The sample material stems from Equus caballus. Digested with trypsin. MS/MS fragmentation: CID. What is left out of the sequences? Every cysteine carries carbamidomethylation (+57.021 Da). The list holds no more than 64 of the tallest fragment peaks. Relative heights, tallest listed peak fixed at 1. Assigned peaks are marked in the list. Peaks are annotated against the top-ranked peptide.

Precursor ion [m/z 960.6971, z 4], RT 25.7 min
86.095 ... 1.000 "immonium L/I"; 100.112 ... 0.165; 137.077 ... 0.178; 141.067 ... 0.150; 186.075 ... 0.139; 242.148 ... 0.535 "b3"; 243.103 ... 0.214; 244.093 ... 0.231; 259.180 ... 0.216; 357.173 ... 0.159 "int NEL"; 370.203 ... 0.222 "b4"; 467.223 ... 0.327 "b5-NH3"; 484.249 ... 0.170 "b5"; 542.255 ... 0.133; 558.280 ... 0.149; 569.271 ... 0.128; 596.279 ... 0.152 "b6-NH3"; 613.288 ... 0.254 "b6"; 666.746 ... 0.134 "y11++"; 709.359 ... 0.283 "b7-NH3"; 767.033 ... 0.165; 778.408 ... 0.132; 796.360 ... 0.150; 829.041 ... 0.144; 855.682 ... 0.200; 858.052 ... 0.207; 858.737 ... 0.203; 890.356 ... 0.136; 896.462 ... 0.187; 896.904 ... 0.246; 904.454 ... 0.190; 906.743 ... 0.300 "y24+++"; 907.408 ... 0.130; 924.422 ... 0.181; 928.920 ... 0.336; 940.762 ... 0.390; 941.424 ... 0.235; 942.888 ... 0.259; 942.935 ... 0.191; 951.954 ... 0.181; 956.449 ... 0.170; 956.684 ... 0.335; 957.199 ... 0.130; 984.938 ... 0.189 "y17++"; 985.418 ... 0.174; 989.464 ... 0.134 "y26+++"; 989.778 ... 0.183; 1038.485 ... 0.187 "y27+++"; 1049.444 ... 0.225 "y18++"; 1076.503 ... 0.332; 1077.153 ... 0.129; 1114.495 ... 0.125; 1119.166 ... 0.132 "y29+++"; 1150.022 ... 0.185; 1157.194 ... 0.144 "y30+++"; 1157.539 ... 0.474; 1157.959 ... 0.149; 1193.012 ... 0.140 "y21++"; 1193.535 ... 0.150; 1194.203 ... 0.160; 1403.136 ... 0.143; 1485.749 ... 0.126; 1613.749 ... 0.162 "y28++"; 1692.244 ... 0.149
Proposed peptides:
1. AGLQNELFFTFSVSSIEPEKGPKPCADHNCESSR via the M+1 peak (confidence 0.40)
2. AGLQNELFFTFSVSSIEPEKGPKPCADHN[+0.9840]CESSR (confidence 0.15)
Precursor neutral mass: 3838.759 Da (M+1 peak)